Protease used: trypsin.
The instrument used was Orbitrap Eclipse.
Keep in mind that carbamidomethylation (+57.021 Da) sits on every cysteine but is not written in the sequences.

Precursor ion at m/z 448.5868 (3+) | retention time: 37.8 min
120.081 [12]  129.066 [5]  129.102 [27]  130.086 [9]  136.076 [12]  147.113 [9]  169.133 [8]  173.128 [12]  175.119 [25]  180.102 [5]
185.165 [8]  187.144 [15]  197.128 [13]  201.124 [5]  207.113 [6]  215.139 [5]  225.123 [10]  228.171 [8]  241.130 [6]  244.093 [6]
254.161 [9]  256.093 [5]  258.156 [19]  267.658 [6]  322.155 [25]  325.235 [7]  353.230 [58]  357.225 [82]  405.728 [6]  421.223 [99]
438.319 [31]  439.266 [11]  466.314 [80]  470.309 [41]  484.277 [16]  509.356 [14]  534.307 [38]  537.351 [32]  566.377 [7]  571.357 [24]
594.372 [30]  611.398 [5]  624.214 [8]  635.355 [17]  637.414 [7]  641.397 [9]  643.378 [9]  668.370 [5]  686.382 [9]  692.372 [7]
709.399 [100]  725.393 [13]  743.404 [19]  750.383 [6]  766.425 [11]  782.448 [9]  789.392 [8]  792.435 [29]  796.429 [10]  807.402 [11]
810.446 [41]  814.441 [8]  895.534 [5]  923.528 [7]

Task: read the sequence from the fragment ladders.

Neutral mass 1342.739 Da (precursor m/z 448.5868, 3+).

y series from the C-terminal end, starting value H2O + H+ (19.018):
y1 175.119: +156.101 = R
y2 322.155: +147.036 = M(+15.99)
y3 421.223: +99.068 = V
y4 534.307: +113.084 = L/I
y5 635.355: +101.048 = T
y6 750.383: +115.028 = D
y7 807.402: +57.019 = G
From the final y ion to the full peptide (MH+): 536.34 = a gap (residues unknown)

From the N-terminus, the b series, with one proton (1.007) as its origin:
b2 254.161: +253.154 = possibly P + R (order not shown)
b3 353.230: +99.069 = V
b4 466.314: +113.084 = L/I
b5 537.351: +71.037 = A
b6 594.372: +57.021 = G
b7 709.399: +115.027 = D
b8 810.446: +101.047 = T
b9 923.528: +113.082 = L/I
End of the b ladder to MH+ - H2O: 402.21 = a gap (residues unknown)

Sequence with mass gaps: [253.154]VLAGDTLVM[Oxidation]R. L stands for leucine or isoleucine, which have the same mass.

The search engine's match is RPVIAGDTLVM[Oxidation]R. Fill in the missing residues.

The gap of 253.154 is RP, calculated 253.154.
Its calculated mass is 1342.739 Da, and the precursor gives 1342.739.

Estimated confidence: firm, 99%
Ions assigned:
- y1, 175.119
- y2, 322.155
- y3, 421.223
- y4, 534.307
- y4^2, 267.658
- y5, 635.355
- y6, 750.383
- y7, 807.402
- b2, 254.161
- b3, 353.230
- b4, 466.314
- b5, 537.351
- b6, 594.372
- b7, 709.399
- b8, 810.446
- b8^2, 405.728
- b9, 923.528
- y2-CH4SO, 258.156
- y3-CH4SO, 357.225
- y4-CH4SO, 470.309
- y5-CH4SO, 571.357
- y6-CH4SO, 686.382
- y7-CH4SO, 743.404
- y7-H2O, 789.392
- y8-CH4SO, 814.441
- b7-NH3, 692.372
- b8-H2O, 792.435
- a3, 325.235
- a4, 438.319
- a5, 509.356
- a6, 566.377
- a8, 782.448
- a9, 895.534
- internal AG, 129.066
- internal PV-CO, 169.133
- internal TL-CO, 187.144
- internal PV, 197.128
- internal TL, 215.139
- internal AGD, 244.093